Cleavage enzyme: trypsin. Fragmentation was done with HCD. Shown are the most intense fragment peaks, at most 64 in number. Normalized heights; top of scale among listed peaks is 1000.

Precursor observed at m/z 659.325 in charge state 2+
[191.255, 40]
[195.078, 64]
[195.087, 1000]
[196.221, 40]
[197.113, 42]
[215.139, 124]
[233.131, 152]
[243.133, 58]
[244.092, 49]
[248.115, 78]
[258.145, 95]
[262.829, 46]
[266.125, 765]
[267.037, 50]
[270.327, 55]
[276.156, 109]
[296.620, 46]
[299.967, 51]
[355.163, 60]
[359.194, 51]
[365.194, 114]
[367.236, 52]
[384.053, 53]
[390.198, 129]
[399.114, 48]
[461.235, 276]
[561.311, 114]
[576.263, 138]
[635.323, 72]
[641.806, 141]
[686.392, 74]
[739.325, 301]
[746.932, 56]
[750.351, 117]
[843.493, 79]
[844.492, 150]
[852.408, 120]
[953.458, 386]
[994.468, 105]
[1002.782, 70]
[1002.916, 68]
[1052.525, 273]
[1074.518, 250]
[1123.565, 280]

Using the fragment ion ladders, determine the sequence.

The precursor at m/z 659.325 with charge 2+ has a neutral mass of 1316.635 Da.

Take water plus a proton (19.018) as the start and read the y series from the C-terminus:
y2 276.156: +257.138 = perhaps E + K, or R + T (order unknown)
y3 390.198: +114.042 = N
y4 461.235: +71.037 = A
y5 576.263: +115.028 = D
y6 739.325: +163.062 = Y
y7 852.408: +113.083 = L/I
y8 953.458: +101.050 = T
y9 1052.525: +99.067 = V
y10 1123.565: +71.040 = A
Going from the last y ion to the whole peptide (MH+): 194.08 = perhaps G + H (order unknown)

Reading from the N-terminal end, the b series starts at a proton (1.007):
b2 195.087: +194.080 = perhaps G + H (order unknown)
b3 266.125: +71.038 = A
b4 365.194: +99.069 = V

Result: [194.080 Da]AVTLYDAN[257.138 Da], incomplete where a mass is shown. L = Leu or Ile.

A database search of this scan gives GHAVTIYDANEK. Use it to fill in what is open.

- GH: calculated 194.080, observed 194.080
- EK: calculated 257.138, observed 257.138
The whole peptide comes to 1316.636 Da, against 1316.635 measured.

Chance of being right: 99%
Peak identities:
- 276.156: y2
- 390.198: y3
- 461.235: y4
- 576.263: y5
- 739.325: y6
- 852.408: y7
- 953.458: y8
- 1052.525: y9
- 1123.565: y10
- 195.087: b2
- 266.125: b3
- 365.194: b4
- 258.145: y2-H2O
- 248.115: b3-H2O
- 561.311: b6-H2O
- 215.139: int(TI)
- 244.092: int(NE)